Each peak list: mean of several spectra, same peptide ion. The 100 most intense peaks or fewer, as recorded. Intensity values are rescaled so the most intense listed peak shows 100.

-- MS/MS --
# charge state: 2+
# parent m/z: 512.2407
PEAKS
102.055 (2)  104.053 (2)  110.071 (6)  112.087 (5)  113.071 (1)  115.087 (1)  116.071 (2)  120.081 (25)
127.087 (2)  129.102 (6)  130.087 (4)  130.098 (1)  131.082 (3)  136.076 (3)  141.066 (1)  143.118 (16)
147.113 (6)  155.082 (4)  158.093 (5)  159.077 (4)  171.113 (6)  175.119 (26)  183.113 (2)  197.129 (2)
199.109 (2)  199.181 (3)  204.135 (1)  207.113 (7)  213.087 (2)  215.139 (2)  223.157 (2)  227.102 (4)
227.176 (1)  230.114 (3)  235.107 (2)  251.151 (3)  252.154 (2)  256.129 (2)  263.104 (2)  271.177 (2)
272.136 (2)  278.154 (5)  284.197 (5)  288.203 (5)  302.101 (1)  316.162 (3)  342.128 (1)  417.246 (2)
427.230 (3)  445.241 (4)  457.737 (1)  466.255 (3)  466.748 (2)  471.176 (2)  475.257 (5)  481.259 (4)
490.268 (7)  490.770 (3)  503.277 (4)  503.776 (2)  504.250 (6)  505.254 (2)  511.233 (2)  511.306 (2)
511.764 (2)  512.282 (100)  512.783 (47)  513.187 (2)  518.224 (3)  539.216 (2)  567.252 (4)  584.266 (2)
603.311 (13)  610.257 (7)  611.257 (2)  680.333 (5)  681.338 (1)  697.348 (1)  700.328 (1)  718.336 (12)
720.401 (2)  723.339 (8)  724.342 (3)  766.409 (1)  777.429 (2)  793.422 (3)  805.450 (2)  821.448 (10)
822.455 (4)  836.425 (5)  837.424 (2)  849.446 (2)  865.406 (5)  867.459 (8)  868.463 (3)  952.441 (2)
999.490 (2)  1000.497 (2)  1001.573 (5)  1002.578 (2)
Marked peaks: imm E = 102.055 | imm R-NH3 = 112.087 | imm F = 120.081 | a2 = 131.082 | b2-H2O = 141.066 | y1-NH3 = 158.093 | b2 = 159.077 | y1 = 175.119 | y2-NH3 = 271.177 | a3 = 278.154 | y2 = 288.203 | int(DGE) = 302.101 | y3 = 417.246 | y5 = 603.311 | y6-H2O = 700.328 | y6 = 718.336 | y7 = 865.406 | y8 = 952.441
Putative peptide: ASFDGEELR (confident)
Modifications: none | Molecular formula: C43H66N12O17 | Share of listed intensity explained: 22% | Bonds covered: 7 of 8 | Protein: 1,2-phenylacetyl-CoA epoxidase, subunit E (paaE, P76081)

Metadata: The sample under study is from Escherichia coli. Fragmentation mode: HCD.